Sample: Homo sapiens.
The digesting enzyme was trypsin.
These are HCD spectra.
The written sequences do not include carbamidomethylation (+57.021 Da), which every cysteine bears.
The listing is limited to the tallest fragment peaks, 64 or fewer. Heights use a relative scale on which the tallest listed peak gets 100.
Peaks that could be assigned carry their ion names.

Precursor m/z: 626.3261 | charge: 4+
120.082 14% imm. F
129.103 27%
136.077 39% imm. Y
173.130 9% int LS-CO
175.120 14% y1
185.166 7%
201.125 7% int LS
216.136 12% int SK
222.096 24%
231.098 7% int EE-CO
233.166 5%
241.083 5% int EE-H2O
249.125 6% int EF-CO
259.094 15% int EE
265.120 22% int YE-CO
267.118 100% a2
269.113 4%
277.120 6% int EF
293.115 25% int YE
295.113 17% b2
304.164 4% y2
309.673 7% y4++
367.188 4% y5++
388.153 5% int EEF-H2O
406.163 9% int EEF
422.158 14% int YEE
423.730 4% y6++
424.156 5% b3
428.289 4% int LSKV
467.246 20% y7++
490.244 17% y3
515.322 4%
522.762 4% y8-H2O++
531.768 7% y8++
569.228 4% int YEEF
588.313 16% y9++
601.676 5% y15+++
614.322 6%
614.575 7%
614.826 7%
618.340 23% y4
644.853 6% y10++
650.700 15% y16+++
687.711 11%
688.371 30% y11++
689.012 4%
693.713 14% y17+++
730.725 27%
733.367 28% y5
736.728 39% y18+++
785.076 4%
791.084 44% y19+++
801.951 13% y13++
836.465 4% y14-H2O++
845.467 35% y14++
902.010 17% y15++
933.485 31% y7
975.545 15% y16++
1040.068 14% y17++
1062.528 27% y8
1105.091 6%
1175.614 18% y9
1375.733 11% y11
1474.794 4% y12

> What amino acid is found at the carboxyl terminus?
R, that is, arginine.

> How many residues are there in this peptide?
It contains 20 residues.

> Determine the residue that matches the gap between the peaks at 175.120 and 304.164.
The step is 129.044; glutamate (E) has residue mass 129.043 and matches it.

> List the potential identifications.
MYEEFLSKVSILESLDKWER
ID confidence: 0.99

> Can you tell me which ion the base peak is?
m/z 267.118, ion a2, the first 2 residues (MY), charge 1+, minus CO.

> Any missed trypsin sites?
The peptide has 2, after K8 and K17.

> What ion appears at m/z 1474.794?
At m/z 1474.794: y12, corresponding to the last 12 residues (VSILESLDKWER), charge 1+.